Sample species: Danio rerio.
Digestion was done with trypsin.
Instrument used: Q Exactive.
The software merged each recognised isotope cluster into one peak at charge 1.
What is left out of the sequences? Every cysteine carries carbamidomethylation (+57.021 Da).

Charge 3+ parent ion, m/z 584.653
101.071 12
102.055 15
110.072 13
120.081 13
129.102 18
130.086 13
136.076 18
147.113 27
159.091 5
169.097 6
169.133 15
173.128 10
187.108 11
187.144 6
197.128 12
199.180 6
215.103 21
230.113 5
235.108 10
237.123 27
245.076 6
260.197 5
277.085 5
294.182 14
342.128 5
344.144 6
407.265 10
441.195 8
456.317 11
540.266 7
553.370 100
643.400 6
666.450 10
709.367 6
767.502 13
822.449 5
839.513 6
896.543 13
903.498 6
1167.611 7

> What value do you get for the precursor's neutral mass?
1750.937 Da, which is the difference m/z − 1.00728 multiplied by 3.

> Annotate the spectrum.
147.113 [y1 +K] | 260.197 [y2 +I] | 456.317 [y4 +PV] | 553.370 [y5 +P] | 666.450 [y6 +L] | 767.502 [y7 +T] | 896.543 [y8 +E] | 215.103 [b2 +VD] | 344.144 [b3 +E] | 441.195 [b4 +P] | 540.266 [b5 +V] | 129.102 [y1-H2O] | 130.086 [y1-NH3] | 187.108 [a2] | 169.133 [internal PV-CO] | 197.128 [internal PV] | 230.113 [internal TQ] | 245.076 [internal DE] | 294.182 [internal PPV] | 342.128 [internal DEP] | 407.265 [internal LPPV] | 101.071 [imm Q] | 102.055 [imm E]

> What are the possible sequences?
VDEPVSTQETLPPVIK
Certainty: firm
Also possible: none

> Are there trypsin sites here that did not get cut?
No site was missed.